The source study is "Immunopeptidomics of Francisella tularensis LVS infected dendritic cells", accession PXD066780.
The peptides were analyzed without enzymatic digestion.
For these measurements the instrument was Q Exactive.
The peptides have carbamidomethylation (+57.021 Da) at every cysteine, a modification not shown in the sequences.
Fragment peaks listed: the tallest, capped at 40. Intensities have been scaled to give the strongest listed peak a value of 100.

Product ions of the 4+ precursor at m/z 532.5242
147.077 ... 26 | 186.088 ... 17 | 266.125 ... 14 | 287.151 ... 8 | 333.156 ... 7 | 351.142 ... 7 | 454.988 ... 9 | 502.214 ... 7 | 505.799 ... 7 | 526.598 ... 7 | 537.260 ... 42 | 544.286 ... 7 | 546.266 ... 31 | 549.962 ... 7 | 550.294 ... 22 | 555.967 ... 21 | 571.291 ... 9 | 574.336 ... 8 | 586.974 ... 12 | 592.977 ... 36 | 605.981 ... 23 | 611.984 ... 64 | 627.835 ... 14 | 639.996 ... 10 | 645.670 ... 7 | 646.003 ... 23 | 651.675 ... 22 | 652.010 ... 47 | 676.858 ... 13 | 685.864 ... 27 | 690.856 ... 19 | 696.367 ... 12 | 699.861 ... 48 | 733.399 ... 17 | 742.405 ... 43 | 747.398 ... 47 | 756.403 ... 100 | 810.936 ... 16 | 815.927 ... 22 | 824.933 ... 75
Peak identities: 147.077 is y1 +Q; 502.214 is b4; 546.266 is b8(2+); 699.861 is b11(2+) +PPI; 756.403 is b12(2+) +I; 824.933 is b13(2+) +H; 550.294 is b13(3+); 592.977 is b14(3+) +Q; 611.984 is b15(3+) +G; 333.156 is y3-H2O; 537.260 is b8-H2O(2+); 690.856 is b11-H2O(2+); 747.398 is b12-H2O(2+); 815.927 is b13-H2O(2+); 186.088 is int(QG); 266.125 is int(HQ)
Sequences that fit:
- EKEDRRYNPPIIHQGFQ | very strong, 99%
Modifications: none; Molecular formula: C94H143N29O28; Theoretical neutral mass: 2126.0657 Da; Precursor error: +0.9 ppm; Matched intensity: 61%; Bonds covered: 8 of 16; Protein: C-C motif chemokine 6 (Ccl6, P27784); Residues: 28-44; Measured neutral mass: 2126.068 Da